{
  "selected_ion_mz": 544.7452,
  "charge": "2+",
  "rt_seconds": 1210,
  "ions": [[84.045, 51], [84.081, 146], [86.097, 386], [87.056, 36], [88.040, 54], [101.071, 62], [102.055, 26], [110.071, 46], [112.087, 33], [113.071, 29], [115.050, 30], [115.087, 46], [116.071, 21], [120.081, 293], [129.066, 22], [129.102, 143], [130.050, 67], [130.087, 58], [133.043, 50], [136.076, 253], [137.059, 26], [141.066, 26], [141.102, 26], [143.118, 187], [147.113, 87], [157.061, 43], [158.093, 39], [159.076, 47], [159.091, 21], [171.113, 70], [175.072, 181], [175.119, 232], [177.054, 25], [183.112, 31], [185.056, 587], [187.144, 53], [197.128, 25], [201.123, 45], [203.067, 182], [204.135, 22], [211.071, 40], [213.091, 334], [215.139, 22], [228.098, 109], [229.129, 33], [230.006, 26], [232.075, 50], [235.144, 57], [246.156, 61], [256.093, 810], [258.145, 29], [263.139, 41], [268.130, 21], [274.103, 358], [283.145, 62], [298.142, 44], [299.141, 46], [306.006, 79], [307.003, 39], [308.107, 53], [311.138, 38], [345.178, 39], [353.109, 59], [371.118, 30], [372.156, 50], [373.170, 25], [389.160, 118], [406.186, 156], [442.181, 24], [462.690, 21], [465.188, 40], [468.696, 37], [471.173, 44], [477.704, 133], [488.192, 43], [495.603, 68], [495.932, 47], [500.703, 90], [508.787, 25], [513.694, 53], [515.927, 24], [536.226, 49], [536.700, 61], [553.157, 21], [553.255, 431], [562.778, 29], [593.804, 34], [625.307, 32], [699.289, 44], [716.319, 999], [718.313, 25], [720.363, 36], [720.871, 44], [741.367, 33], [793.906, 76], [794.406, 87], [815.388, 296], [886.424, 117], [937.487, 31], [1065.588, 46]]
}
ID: DSAVYFC[+57.0215]AR (0.99)
Modifications: carbamidomethylation on C7 | Theoretical neutral mass: 1087.4757 Da | Precursor mass error: +0.2 ppm | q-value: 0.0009 | Cleavage: one end was not made by the enzyme
Fragment annotation:
  88.04 a1
  112.09 immonium R-17
  120.08 immonium F
  133.04 immonium C(cam)
  136.08 immonium Y
  141.07 internal SA-18
  143.12 internal AV-28
  158.09 y1-17
  159.08 internal SA
  171.11 internal AV
  175.07 a2
  175.12 y1
  185.06 b2-18
  203.07 b2
  229.13 y2-17
  232.08 internal C[+57.0215]A
  235.14 internal VY-28
  246.16 y2
  256.09 b3-18
  258.15 internal SAV
  263.14 internal VY
  274.10 b3
  283.15 internal YF-28
  308.11 internal FC[+57.0215]
  311.14 internal YF
  345.18 a4
  373.17 b4
  389.16 y3-17
  406.19 y3
  471.17 internal YFC[+57.0215]
  553.26 y4
  699.29 y5-17
  716.32 y5
  815.39 y6
  886.42 y7

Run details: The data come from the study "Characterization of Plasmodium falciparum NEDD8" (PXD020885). Source species: Saccharomyces cerevisiae. Recorded for this sample: strain: BY4741; material: anti-HA immunoprecipitate of cell lysate; genotype: rub1 deletion expressing HA-tagged P. falciparum NEDD8; treatment: anti-HA immunoprecipitation; medium: YPD; extract: in-gel tryptic digest. Peptides were generated by digestion with trypsin. Instrument used: Q Exactive HF. Fragmentation used: HCD.